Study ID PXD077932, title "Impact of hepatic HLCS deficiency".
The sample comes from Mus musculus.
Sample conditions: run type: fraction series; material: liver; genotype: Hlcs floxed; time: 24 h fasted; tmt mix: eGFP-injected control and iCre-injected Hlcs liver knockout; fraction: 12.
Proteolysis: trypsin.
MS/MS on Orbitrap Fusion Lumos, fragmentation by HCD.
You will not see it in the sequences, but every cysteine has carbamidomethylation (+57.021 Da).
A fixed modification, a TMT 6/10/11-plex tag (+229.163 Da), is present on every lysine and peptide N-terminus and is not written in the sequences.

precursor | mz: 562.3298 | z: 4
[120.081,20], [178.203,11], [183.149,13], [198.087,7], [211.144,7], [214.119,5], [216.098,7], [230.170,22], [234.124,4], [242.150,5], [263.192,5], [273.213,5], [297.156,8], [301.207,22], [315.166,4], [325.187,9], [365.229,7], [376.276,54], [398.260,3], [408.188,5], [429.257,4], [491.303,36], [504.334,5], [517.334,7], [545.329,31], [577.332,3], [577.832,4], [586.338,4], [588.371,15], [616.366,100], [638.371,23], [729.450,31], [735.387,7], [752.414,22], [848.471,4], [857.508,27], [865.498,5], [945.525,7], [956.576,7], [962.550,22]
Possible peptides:
- APFALQVNTLPLNFDK 0.99
PTMs: only the fixed ones
Formula: C100[13C]8H170N22[15N]2O27
Error: +1.1 ppm
Share of listed intensity explained: 91%
Cleavages seen: 13 of 15
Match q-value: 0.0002
Protein: Pregnancy zone protein (Pzp, Q61838)
Residues: 1358-1373
Order not fixed by the main ion series: N8-L10
Annotated peaks:
* 376.28 = y1
* 491.30 = y2
* 638.37 = y3
* 752.41 = y4
* 865.50 = y5
* 962.55 = y6
* 301.21 = b1
* 398.26 = b2
* 545.33 = b3
* 616.37 = b4
* 729.45 = b5
* 857.51 = b6
* 956.58 = b7
* 735.39 = y4-NH3
* 848.47 = y5-NH3
* 945.53 = y6-NH3
* 273.21 = a1
* 517.33 = a3
* 588.37 = a4
* 183.15 = internal-LP-CO
* 198.09 = internal-NT-H2O
* 211.14 = internal-LP
* 214.12 = internal-VN
* 216.10 = internal-NT
* 242.15 = internal-LQ
* 297.16 = internal-VNT-H2O
* 315.17 = internal-VNT
* 325.19 = internal-PLN
* 120.08 = immonium F
* 230.17 = cleaved tag